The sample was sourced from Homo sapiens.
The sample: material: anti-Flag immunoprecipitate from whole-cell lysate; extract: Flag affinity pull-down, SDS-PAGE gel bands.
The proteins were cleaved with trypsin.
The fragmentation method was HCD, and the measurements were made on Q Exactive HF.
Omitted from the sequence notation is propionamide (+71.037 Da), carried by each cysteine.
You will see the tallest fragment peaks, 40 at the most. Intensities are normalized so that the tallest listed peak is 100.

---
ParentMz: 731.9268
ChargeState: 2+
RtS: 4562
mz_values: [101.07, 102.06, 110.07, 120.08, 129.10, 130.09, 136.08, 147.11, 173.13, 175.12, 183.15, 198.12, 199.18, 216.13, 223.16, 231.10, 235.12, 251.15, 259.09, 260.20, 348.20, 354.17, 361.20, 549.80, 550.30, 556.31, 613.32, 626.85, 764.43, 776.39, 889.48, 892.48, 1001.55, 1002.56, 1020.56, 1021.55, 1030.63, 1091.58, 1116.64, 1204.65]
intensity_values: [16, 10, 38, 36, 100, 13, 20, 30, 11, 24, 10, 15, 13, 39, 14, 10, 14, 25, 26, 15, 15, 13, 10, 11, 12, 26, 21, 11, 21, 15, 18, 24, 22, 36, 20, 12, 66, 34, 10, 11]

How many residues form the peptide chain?
14 amino acid residues.

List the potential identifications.
LPHLLLYGPPGTGK [99%]

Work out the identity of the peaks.
110.07 Imm-H, 129.10 y1-18, 130.09 y1-17, 136.08 Imm-Y, 147.11 y1, 183.15 a2, 348.20 b3, 556.31 y6, 613.32 y7, 626.85 y12^2, 776.39 y8, 889.48 y9, 1002.56 y10